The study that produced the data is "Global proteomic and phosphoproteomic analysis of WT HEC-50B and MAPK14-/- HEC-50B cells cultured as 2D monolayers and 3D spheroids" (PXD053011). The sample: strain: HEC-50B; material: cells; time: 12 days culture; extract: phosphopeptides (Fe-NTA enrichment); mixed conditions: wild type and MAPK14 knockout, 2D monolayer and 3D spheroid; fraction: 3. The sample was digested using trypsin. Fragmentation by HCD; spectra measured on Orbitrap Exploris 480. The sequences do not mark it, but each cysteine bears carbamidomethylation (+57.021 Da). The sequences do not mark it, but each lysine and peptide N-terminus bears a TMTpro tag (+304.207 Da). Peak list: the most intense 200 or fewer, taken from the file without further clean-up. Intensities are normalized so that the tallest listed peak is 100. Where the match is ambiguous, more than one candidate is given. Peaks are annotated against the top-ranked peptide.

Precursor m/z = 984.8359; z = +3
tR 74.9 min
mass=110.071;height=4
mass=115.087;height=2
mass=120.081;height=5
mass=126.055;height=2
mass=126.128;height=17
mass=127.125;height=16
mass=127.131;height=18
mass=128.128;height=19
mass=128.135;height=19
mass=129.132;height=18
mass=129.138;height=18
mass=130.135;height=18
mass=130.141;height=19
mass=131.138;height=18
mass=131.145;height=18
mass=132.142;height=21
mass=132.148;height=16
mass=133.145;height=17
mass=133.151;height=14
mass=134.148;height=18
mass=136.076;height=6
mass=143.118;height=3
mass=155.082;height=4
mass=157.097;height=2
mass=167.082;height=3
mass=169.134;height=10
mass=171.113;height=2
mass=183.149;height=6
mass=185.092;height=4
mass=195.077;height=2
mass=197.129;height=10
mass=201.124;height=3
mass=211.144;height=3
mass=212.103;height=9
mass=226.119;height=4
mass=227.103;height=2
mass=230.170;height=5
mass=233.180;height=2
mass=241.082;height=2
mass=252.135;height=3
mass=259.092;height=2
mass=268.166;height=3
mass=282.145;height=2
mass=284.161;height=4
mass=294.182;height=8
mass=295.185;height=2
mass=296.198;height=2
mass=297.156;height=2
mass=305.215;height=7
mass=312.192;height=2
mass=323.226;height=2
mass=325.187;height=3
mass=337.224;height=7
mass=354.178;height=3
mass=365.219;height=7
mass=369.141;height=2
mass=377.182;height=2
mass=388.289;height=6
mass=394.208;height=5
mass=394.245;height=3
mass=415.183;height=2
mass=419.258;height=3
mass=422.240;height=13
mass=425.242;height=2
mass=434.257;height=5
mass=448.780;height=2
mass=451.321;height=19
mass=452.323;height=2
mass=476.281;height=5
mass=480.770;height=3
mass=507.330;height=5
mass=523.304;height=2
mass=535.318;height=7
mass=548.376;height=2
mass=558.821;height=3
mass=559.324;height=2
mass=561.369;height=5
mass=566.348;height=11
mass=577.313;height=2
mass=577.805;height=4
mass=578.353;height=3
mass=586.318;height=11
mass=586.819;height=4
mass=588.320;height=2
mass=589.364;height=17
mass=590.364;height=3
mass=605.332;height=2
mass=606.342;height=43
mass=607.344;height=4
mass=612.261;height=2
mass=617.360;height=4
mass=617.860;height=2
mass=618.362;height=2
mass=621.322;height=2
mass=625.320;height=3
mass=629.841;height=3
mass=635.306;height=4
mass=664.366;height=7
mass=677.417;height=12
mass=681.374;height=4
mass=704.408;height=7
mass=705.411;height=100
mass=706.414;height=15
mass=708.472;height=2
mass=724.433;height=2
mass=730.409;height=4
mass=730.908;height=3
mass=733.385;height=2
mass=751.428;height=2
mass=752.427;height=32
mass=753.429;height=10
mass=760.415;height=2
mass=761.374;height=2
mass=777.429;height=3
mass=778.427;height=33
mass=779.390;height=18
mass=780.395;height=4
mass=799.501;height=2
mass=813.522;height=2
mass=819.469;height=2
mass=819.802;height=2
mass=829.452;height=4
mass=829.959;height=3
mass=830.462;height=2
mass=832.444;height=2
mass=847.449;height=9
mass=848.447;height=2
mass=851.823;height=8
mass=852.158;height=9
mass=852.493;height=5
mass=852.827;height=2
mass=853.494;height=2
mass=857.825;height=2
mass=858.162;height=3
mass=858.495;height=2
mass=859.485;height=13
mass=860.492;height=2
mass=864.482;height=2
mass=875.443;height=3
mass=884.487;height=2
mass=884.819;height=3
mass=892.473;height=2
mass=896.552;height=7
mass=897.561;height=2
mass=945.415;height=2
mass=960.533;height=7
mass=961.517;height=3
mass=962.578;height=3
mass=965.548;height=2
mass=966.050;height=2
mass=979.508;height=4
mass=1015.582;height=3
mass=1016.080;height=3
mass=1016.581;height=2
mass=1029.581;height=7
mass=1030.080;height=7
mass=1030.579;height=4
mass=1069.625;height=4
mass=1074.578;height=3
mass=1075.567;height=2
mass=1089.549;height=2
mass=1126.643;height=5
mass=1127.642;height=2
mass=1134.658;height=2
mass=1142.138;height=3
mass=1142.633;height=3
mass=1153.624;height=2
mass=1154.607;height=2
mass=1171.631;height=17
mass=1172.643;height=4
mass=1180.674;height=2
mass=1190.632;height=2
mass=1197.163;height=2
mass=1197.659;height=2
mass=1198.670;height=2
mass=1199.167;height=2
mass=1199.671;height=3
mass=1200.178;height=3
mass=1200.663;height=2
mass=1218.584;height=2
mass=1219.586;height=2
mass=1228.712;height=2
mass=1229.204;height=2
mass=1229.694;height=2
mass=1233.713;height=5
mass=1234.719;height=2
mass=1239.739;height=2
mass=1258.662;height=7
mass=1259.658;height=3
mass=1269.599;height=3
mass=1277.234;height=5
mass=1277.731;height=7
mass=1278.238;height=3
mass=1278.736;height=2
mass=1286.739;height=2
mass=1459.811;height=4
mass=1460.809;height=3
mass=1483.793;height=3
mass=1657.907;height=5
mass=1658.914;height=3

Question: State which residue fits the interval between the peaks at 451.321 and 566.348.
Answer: With a residue mass of 115.027, aspartate (D) matches the gap of 115.027.

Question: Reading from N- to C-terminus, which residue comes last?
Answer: Lysine (K).

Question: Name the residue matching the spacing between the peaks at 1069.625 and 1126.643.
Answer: Delta = 57.018; match: glycine (G) (residue mass 57.021).

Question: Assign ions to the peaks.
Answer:
705.411: b4
606.342: b3
778.427: y4
132.142: tag reporter
130.141: tag reporter
451.321: y1
128.128: tag reporter
128.135: tag reporter
130.135: tag reporter
127.131: tag reporter
131.138: tag reporter
129.138: tag reporter
131.145: tag reporter
129.132: tag reporter
134.148: tag reporter
1171.631: y8-H3PO4
133.145: tag reporter
126.128: tag reporter
132.148: tag reporter
127.125: tag reporter
706.414: b4 isotope
133.151: tag reporter
859.485: b6
422.240: int PGPLG
677.417: a4
586.318: y8-H3PO4^2
566.348: y2
169.134: int VP-CO
197.129: int VP
847.449: y5-H3PO4
212.103: int PN
960.533: y6-H3PO4
365.219: int PGPL
1258.662: y9-H3PO4
305.215: whole tag
183.149: int PL-CO
434.257: b1
1126.643: b9
681.374: y3
1069.625: b8
607.344: b3 isotope
155.082: int PG
1172.643: y8-H3PO4 isotope
635.306: y8^2
185.092: int SP
586.819: y8-H3PO4^2 isotope
268.166: int AVP
167.082: int SP-H2O
325.187: int PNL
252.135: int PGP
625.320: int PLGIED
1074.578: y7-H3PO4
578.353: a3
480.770: y6-H3PO4^2
201.124: int IS
1483.793: b12
211.144: int PL
1269.599: y8
143.118: int AV-CO
1259.658: y9-H3PO4 isotope
452.323: y1 isotope
171.113: int AV
760.415: y4-H2O
860.492: b6 isotope
157.097: int SP-CO
1075.567: y18-H3PO4^2
848.447: y5-H3PO4 isotope
415.183: int GIED
1127.642: b9 isotope

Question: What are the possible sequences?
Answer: {"ETAVPGPLGIEDISPNLS(ph)PDDK": "high, 90%"}

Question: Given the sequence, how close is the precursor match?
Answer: Referenced to the computed m/z of 984.8415, the error is -5.7 ppm.

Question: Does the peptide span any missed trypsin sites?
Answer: There are none.